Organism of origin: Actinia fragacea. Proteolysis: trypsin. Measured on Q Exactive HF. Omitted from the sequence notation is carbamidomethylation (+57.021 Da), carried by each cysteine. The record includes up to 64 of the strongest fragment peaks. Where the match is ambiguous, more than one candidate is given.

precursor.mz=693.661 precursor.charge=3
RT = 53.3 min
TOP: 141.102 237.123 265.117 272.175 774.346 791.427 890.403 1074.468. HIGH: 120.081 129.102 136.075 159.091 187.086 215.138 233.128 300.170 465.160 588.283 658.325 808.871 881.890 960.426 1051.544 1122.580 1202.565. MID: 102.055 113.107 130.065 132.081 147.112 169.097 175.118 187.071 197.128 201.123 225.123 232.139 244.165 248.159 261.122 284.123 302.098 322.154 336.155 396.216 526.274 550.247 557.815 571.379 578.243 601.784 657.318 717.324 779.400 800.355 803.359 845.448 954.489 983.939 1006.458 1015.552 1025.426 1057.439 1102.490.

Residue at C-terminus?
Arginine, written R.

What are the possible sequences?
IWYGEDLKNWGEGNNAGR
Confidence: secure
Other contenders: none in contention

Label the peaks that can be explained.
175.118 y1, 232.139 y2, 588.283 y6, 717.324 y7, 774.346 y8, 960.426 y9, 1074.468 y10, 1202.565 y11, 601.784 y11++, 658.325 y12++, 808.871 y15++, 890.403 y16++, 300.170 b2, 1057.439 y10-NH3, 800.355 y15-NH3++, 881.890 y16-NH3++, 272.175 a2, 187.071 internal GE, 302.098 internal GED, 465.160 internal YGED, 102.055 Imm-E, 136.075 Imm-Y, 159.091 Imm-W